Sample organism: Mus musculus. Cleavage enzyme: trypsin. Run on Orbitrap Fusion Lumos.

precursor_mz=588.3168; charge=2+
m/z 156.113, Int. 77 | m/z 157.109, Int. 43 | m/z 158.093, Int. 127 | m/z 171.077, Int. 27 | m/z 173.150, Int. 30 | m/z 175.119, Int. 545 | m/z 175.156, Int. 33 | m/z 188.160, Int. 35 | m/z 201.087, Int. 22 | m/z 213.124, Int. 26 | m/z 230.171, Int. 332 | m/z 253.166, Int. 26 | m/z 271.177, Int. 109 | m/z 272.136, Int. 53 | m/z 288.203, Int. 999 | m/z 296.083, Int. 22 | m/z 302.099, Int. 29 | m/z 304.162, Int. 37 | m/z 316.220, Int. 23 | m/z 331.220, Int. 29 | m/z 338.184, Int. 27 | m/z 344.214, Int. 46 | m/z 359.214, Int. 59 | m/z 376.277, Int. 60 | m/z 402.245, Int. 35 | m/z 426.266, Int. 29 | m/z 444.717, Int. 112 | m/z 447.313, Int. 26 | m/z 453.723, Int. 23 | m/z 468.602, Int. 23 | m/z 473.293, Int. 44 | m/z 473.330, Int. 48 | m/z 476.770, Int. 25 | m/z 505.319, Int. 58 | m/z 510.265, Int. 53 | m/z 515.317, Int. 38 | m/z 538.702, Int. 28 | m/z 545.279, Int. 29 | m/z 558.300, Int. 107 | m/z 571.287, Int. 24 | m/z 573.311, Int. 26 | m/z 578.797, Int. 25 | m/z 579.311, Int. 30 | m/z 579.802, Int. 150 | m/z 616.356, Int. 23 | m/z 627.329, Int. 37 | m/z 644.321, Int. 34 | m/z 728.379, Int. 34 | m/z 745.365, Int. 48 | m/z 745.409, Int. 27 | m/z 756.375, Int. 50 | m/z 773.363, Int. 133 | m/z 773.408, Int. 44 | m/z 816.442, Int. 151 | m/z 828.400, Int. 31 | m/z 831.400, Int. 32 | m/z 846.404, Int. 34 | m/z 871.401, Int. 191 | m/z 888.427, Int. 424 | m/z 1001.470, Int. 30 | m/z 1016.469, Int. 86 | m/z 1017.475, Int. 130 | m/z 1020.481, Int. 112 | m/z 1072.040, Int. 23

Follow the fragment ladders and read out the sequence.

Since the precursor at m/z 588.3168 has charge 2+, its neutral mass is 1174.619 Da.

The b series goes from the N-terminus, and its starting value is a proton (1.007):
b1 359.214: +358.207 = E with the terminal +229.16
b2 515.317: +156.103 = R
b4 773.408: +258.091 = a gap consistent with E + E
b5 888.427: +115.019 = D
(MH+ - H2O) less the final b ion: 269.19 = a gap consistent with L/I + R

Partial sequence: (tmt)-ER(258.091 Da)D(269.19 Da).

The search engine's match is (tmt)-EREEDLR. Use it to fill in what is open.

- EE: calculated 258.085, observed 258.091
- LR: calculated 269.185, observed 269.19
Calculated mass 1174.615 Da; observed 1174.619 Da.

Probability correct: 0.90
Labelled peaks: {"y1-H2O": 157.109, "y1-NH3": 158.093, "y1": 175.119, "cleaved tag": 230.171, "y2-NH3": 271.177, "y2": 288.203, "a1": 331.220, "b1": 359.214, "b5²⁺": 444.717, "b2": 515.317, "precursor-H2O²⁺": 579.311, "precursor-NH3²⁺": 579.802, "b3-NH3": 627.329, "a4": 745.409, "b4-NH3": 756.375, "b4": 773.408, "b5-NH3": 871.401, "b5": 888.427}